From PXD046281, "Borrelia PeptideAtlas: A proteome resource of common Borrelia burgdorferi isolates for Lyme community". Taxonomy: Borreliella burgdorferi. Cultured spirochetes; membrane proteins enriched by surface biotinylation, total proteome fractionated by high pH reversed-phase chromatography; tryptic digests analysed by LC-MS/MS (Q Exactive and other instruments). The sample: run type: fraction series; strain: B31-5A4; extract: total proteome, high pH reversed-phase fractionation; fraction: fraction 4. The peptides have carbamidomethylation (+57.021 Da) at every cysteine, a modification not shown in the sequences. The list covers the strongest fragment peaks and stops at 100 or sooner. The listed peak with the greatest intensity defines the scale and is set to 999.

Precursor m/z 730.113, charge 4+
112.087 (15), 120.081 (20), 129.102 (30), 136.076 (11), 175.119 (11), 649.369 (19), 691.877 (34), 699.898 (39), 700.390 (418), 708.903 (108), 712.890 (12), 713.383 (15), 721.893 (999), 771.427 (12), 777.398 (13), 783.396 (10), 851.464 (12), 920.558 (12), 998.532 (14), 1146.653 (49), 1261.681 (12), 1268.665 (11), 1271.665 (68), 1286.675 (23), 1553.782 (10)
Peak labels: no ion series assigned
Putative IDs: not identified